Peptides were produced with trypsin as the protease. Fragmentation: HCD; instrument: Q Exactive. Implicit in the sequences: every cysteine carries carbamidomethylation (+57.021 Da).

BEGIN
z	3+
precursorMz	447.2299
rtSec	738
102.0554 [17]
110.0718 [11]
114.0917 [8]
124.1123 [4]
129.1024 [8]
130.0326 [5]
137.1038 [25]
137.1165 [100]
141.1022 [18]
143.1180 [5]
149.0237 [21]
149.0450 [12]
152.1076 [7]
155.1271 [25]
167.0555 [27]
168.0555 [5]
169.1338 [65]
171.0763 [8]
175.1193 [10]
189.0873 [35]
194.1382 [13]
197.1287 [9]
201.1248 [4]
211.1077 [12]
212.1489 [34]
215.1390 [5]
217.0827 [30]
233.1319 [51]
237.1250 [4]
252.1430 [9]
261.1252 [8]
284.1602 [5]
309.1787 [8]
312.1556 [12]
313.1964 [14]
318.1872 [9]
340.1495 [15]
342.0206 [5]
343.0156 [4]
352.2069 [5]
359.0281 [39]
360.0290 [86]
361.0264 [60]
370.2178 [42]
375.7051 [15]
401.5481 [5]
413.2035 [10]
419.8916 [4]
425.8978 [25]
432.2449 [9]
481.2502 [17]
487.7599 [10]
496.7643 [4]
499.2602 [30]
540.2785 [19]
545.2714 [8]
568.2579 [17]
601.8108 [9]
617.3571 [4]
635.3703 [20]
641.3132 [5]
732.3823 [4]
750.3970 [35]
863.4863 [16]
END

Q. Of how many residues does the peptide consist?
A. 12 residues in total.

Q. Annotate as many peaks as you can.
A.
155.1271,y1
212.1489,y2
313.1964,y3
370.2178,y4
499.2602,y5
635.3703,y6
318.1872,y6²⁺
750.3970,y7
375.7051,y7²⁺
863.4863,y8
432.2449,y8²⁺
496.7643,y9²⁺
540.2785,y10²⁺
261.1252,b2
137.1165,y1-H2O
194.1382,y2-H2O
352.2069,y4-H2O
481.2502,y5-H2O
617.3571,y6-H2O
732.3823,y7-H2O
487.7599,y9-H2O²⁺
197.1287,b2-CH4SO
284.1602,b3-CH4SO
413.2035,b4-CH4SO
641.3132,b6-CH4SO
233.1319,a2
425.8978,p-CH4SO³⁺
102.0554,Imm-E

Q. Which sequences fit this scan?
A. M[Oxidation]ISEIDK[Label:13C(6)15N(2)]EGTGK[Label:13C(6)15N(2)]
How sure: confident, 99%
Runners-up: -

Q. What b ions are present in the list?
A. b2.

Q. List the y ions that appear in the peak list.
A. y1, y2, y3, y4, y5, y6, y7, y8, y9 and y10.

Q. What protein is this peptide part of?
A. Centrin-2 (CETN2, P41208), residues 72 to 83.

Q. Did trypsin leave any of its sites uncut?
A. Zero missed sites.